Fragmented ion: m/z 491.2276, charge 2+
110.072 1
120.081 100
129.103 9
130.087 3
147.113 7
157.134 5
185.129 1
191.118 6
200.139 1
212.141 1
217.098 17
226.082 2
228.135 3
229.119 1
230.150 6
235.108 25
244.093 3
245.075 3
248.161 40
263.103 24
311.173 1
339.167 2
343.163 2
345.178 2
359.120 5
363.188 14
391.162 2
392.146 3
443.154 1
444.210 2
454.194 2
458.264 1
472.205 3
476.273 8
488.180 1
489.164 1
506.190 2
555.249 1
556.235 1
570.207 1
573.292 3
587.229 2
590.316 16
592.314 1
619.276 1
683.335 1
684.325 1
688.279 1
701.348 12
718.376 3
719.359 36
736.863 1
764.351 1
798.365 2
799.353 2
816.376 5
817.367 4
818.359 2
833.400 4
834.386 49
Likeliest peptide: FDQ(+0.98)NLDTK (prob. 99%)
Mods: deamidation on Q3; Calculated monoisotopic mass: 980.4451 Da; Mass error: -4.5 ppm; Matched intensity: 86%; Protein: Cathepsin L2 (CTSV, O60911); Precursor neutral mass: 980.441 Da
Fragment assignments: imm. F = 120.08, y7 = 834.39, y2 = 248.16, y6 = 719.36, a2 = 235.11, b2 = 263.10, y5 = 590.32, y3 = 363.19, y6-H2O = 701.35, y1-H2O = 129.10, y4 = 476.27, y1 = 147.11, y2-H2O = 230.15, y7-H2O = 816.38, internal DQ(+0.98)N = 359.12, y7-NH3 = 817.37, y1-NH3 = 130.09, internal DQ(+0.98) = 245.08, internal Q(+0.98)N = 244.09, internal DQ(+0.98)NL = 472.21, b3 = 392.15, y5-NH3 = 573.29, internal NL = 228.14, y3-H2O = 345.18, b4 = 506.19, internal NLD = 343.16, internal NLDT = 444.21, y4-H2O = 458.26, b5 = 619.28, internal NL-CO = 200.14, b4-NH3 = 489.16, internal LD = 229.12, b4-H2O = 488.18

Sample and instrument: The sample was prepared from Homo sapiens. For digestion, trypsin was used. Acquired with HCD fragmentation.